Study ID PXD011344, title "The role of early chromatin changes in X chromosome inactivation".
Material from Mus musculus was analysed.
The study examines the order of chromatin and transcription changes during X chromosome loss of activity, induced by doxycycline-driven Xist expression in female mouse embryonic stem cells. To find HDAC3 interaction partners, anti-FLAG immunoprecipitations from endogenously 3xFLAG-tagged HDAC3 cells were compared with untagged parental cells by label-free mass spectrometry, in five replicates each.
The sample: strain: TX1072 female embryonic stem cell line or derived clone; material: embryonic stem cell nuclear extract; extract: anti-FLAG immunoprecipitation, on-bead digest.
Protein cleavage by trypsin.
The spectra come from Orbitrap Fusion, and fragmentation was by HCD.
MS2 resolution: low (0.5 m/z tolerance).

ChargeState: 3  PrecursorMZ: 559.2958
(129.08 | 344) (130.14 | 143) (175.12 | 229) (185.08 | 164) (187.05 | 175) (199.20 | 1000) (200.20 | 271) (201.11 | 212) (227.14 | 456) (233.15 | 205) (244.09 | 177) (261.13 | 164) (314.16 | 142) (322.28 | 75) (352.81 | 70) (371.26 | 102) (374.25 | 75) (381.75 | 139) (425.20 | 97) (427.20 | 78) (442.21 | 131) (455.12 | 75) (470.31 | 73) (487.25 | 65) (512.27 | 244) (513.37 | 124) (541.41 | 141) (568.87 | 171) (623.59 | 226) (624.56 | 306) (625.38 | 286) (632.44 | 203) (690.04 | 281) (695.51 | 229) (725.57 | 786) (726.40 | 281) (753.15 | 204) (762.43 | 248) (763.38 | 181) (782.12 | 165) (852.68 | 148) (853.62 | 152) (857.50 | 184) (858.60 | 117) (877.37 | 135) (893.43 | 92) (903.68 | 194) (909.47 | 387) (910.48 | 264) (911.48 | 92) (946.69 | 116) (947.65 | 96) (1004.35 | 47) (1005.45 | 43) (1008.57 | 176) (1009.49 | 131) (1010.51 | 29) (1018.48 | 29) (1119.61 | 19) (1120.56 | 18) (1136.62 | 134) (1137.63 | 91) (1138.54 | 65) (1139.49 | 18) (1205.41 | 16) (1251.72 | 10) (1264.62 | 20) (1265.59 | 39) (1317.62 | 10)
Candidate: LLANQQVFHISCFR
ID confidence: very high
Modified residues: none; Molecular formula: C76H118N22O19S; Theoretical neutral mass: 1674.8664 Da; Error: -0.5 ppm; Intensity explained: 47%; Bond coverage: 13 of 13; Protein: LIM domain and actin-binding protein 1 (Lima1, Q9ERG0)
Assignments: y1 = 175.12, a2 = 199.20, b2 = 227.14, y2 = 322.28, y6 2+ = 381.75, y3 = 425.20, y7 2+ = 455.12, y4 = 512.27, y9 2+ = 568.87, y5 = 625.38, y11 2+ = 690.04, y12 2+ = 725.57, y6 = 762.43, y13 2+ = 782.12, y7 = 909.47, y7 isotope = 910.48, y8 = 1008.57, y8 isotope = 1009.49, y9 = 1136.62, y9 isotope = 1137.63, b11 = 1251.72, y10 = 1264.62